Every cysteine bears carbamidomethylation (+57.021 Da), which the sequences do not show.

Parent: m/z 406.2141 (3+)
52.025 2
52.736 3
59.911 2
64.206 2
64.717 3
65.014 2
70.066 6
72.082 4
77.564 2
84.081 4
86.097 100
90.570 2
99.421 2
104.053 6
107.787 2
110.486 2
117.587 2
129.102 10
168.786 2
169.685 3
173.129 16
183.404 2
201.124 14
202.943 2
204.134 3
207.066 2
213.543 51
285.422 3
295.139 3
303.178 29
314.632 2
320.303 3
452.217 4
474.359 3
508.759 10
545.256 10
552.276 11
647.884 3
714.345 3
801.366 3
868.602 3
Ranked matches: {"LSIAEERDQR": "good, 90%"}
Calculated mass: 1215.6208 Da | Matched intensity: 53% | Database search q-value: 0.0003 | Protein match: 40S ribosomal protein S4 (CNAG_00640, J9VF99) | Residues: 246-255 | Neutral mass: 1215.620 Da | Residues whose order the peaks leave open: A4-D8, Q9-R10
Peak annotations: 86.10 is imm. L/I, 173.13 is a2, 201.12 is b2, 303.18 is y2, 452.22 is y7++, 508.76 is y8++, 552.28 is y9++

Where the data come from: Organism of origin: Cryptococcus neoformans VNI. The sample: strain: clinical isolate 2807 (VNI); material: cytoplasmic protein extract of yeast cells; medium: minimal medium. The digestion used trypsin. The instrument used was Q Exactive HF.